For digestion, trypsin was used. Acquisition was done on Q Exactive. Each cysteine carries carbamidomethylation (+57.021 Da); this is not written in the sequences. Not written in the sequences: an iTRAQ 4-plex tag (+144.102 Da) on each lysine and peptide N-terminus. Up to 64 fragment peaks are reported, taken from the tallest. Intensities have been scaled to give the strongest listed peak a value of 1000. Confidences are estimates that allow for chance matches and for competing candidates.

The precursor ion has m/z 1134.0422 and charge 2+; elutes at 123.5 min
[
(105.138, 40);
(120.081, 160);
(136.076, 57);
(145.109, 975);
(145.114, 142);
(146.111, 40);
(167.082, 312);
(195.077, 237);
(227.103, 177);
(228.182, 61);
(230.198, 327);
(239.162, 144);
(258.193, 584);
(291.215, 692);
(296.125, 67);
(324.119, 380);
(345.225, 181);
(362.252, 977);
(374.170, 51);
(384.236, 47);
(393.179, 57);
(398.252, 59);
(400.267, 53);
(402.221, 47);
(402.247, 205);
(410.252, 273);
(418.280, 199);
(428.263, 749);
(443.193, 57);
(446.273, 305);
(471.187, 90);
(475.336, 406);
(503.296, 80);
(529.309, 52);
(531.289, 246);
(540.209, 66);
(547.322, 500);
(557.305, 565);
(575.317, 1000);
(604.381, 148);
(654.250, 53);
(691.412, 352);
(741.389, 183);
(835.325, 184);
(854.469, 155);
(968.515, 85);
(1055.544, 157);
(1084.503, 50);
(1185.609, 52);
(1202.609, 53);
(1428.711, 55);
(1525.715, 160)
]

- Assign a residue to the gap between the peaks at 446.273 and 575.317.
  That is a gap of 129.044, so it matches glutamate (E) (residue mass 129.043).

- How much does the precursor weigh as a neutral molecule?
  In daltons, 2266.070, from (m/z − 1.00728) × 2.

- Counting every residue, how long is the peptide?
  17 amino acid residues.

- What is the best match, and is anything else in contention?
  LSTEPS[+79.9663]PEFSNYSEIAK (prob. 99%)

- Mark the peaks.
  575.317 -> b4; 362.252 -> y2; 145.109 -> whole tag; 428.263 -> b3-H2O; 291.215 -> y1; 258.193 -> b1; 557.305 -> b4-H2O; 547.322 -> a4; 475.336 -> y3; 691.412 -> y5; 230.198 -> a1; 446.273 -> b3; 418.280 -> a3; 741.389 -> b6-H3PO4; 345.225 -> b2; 227.103 -> internal EP; 120.081 -> immonium F; 1055.544 -> y8; 854.469 -> y6; 604.381 -> y4; 968.515 -> y7; 136.076 -> immonium Y; 1428.711 -> y11; 1202.609 -> y9; 374.170 -> internal PEF; 146.111 -> whole tag 13C

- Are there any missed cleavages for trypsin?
  No missed cleavages.